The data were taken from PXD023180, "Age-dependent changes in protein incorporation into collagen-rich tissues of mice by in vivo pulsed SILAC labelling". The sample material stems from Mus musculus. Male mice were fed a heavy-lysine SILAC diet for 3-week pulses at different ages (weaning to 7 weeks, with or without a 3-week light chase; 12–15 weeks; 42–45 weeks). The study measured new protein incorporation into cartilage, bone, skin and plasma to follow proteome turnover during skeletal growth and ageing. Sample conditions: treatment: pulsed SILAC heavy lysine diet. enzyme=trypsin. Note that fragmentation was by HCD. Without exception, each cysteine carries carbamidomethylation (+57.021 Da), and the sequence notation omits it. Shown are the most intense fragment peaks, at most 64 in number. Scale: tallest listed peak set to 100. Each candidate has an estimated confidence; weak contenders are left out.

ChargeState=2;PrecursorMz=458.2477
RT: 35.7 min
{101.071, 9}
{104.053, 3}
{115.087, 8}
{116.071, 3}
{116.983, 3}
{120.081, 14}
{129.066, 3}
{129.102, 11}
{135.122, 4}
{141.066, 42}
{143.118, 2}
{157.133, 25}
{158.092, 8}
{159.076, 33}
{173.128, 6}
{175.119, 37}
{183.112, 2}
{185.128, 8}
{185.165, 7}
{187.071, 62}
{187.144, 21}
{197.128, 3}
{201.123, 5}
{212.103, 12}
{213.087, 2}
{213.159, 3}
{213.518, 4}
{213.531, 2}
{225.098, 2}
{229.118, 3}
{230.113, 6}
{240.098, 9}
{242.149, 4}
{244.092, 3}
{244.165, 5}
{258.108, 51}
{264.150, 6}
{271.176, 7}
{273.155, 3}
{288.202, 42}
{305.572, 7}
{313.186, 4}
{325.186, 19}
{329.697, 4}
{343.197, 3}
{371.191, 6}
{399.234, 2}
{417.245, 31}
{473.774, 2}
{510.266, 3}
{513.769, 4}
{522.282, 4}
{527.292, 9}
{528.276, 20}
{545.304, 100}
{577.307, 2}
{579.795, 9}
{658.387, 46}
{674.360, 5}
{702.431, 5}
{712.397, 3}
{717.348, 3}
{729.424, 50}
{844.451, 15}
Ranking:
#1 ADALQELR (99%)
Modified residues: none
Theoretical neutral mass: 914.4821 Da
Taxon: Mus musculus
Order taken from the database: none
Peak annotations:
{101.071, 9} imm Q
{104.053, 3} none
{115.087, 8} none
{116.071, 3} none
{116.983, 3} none
{120.081, 14} none
{129.066, 3} none
{129.102, 11} none
{135.122, 4} none
{141.066, 42} none
{143.118, 2} none
{157.133, 25} int(AL-28)
{158.092, 8} y1-17
{159.076, 33} a2
{173.128, 6} none
{175.119, 37} y1
{183.112, 2} none
{185.128, 8} int(AL)
{185.165, 7} none
{187.071, 62} b2
{187.144, 21} none
{197.128, 3} none
{201.123, 5} none
{212.103, 12} none
{213.087, 2} none
{213.159, 3} none
{213.518, 4} none
{213.531, 2} none
{225.098, 2} none
{229.118, 3} none
{230.113, 6} a3
{240.098, 9} b3-18
{242.149, 4} int(LQ)
{244.092, 3} none
{244.165, 5} none
{258.108, 51} b3
{264.150, 6} y4-18^2
{271.176, 7} y2-17
{273.155, 3} y4^2
{288.202, 42} y2
{305.572, 7} none
{313.186, 4} int(ALQ)
{325.186, 19} none
{329.697, 4} y5^2
{343.197, 3} a4
{371.191, 6} b4
{399.234, 2} y3-18
{417.245, 31} y3
{473.774, 2} none
{510.266, 3} none
{513.769, 4} none
{522.282, 4} none
{527.292, 9} y4-18
{528.276, 20} y4-17
{545.304, 100} y4
{577.307, 2} none
{579.795, 9} none
{658.387, 46} y5
{674.360, 5} none
{702.431, 5} none
{712.397, 3} y6-17
{717.348, 3} none
{729.424, 50} y6
{844.451, 15} y7